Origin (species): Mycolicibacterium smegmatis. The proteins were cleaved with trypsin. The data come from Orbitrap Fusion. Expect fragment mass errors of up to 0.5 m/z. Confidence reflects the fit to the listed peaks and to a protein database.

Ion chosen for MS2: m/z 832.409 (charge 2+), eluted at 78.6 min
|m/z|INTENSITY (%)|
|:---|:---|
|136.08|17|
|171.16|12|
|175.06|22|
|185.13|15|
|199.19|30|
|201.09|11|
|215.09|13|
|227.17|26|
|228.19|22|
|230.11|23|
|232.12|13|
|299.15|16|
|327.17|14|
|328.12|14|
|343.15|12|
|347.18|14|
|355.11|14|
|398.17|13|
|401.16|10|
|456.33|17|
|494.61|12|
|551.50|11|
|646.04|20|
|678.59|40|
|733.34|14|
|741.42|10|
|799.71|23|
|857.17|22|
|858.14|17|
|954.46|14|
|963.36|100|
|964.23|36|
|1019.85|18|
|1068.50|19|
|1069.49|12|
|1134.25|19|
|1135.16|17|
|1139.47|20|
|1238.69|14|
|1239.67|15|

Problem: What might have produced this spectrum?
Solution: AGVVVVAGMFSPSDDGR
Match probability: 99%

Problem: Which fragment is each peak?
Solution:
- y1, 175.06
- y2, 232.12
- y3, 347.18
- y6, 646.04
- y7, 733.34
- y10, 1068.50
- y11, 1139.47
- y12, 1238.69
- b4, 327.17
- y2-NH3, 215.09
- a4, 299.15
- a5, 398.17
- y10 isotope, 1069.49

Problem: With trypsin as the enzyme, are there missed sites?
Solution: None.